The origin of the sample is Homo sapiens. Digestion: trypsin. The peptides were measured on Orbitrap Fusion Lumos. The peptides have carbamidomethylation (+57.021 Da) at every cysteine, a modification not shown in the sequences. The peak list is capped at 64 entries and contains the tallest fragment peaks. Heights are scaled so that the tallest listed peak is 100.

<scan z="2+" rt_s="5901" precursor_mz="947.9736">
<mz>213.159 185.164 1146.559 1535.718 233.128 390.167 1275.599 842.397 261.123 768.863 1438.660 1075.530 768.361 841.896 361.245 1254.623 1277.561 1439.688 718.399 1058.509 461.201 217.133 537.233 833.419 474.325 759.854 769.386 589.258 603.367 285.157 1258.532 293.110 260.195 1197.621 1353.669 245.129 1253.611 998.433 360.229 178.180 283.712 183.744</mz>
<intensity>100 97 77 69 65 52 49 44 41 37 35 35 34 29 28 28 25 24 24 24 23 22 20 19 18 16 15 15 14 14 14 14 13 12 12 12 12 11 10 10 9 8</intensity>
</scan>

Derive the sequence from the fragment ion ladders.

For the precursor at m/z 947.9736 in charge state 2+, the neutral mass is 1893.933 Da.

We read the y series from the C-terminus, starting from water plus a proton (19.018):
y2 260.195: +241.177 = a gap, perhaps K + L/I
y3 361.245: +101.050 = T
y4 474.325: +113.080 = L/I
y5 603.367: +129.042 = E
y6 718.399: +115.032 = D
y7 833.419: +115.020 = D
y9 1075.530: +242.111 = a gap, perhaps E + L/I, or N + Q
y10 1146.559: +71.029 = A
y11 1275.599: +129.040 = E
y12 1438.660: +163.061 = Y
y13 1535.718: +97.058 = P
From the last y ion to the intact peptide (MH+): 359.22 = a gap, left open

b-ion series, N-terminus onward, starting at 1.007 (a proton):
b2 213.159: +212.152 = a gap, perhaps L/I + V
b3 360.229: +147.070 = F

From these steps alone: [212.152 Da]FPYEA[242.111 Da]DDELT[241.177 Da]. L is written for L/I.

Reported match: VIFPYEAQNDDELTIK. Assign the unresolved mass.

- VI: calculated 212.152, observed 212.152
- QN: calculated 242.102, observed 242.111
- IK: calculated 241.179, observed 241.177
Whole peptide: calculated 1893.936 Da, measured 1893.933.

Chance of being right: 0.99
Assigned peaks:
m/z 260.195: y(2)
m/z 361.245: y(3)
m/z 474.325: y(4)
m/z 603.367: y(5)
m/z 718.399: y(6)
m/z 833.419: y(7)
m/z 1075.530: y(9)
m/z 1146.559: y(10)
m/z 1275.599: y(11)
m/z 1438.660: y(12)
m/z 1535.718: y(13)
m/z 768.361: y(13) 2+
m/z 841.896: y(14) 2+
m/z 213.159: b(2)
m/z 360.229: b(3)
m/z 759.854: y(13)-NH3 2+
m/z 185.164: a(2)
m/z 217.133: int(FP-CO)
m/z 233.128: int(PY-CO)
m/z 245.129: int(FP)
m/z 261.123: int(PY)
m/z 293.110: int(YE)
m/z 390.167: int(PYE)
m/z 461.201: int(PYEA)
m/z 537.233: int(FPYE)
m/z 589.258: int(PYEAQ)
m/z 768.863: y(13) 2+ isotope
m/z 842.397: y(14) 2+ isotope